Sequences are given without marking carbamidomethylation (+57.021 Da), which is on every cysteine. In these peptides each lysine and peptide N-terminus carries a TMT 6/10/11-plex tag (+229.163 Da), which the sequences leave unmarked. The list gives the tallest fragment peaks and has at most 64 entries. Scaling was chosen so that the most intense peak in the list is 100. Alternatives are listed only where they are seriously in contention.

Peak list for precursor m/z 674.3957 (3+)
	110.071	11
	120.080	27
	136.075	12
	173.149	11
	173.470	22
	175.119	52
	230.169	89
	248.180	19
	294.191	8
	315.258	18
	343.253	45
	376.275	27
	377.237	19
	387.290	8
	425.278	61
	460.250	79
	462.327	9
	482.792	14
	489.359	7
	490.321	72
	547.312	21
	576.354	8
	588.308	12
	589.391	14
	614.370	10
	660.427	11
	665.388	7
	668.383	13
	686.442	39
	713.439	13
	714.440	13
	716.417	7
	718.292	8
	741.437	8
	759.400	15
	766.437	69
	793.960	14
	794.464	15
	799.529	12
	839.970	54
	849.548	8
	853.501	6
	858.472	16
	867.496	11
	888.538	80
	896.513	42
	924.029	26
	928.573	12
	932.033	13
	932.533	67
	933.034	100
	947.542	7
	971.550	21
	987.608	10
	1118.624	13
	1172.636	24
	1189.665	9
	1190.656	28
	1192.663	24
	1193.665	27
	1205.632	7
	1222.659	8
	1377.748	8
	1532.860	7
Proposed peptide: no confident match
Neutral mass: 2020.165 Da

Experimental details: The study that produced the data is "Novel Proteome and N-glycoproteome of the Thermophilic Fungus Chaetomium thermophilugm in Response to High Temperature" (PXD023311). organism=Thermochaetoides thermophila. The sample: strain: CGMCC 3.17990; material: mycelium; medium: CCM medium; time: 3 days growth; temperature: 30, 50 and 55 °C mixed in one TMT set; fraction: 10. The peptides come from proteins digested with trypsin. The instrument in this experiment was Q Exactive Plus; ions were fragmented by HCD.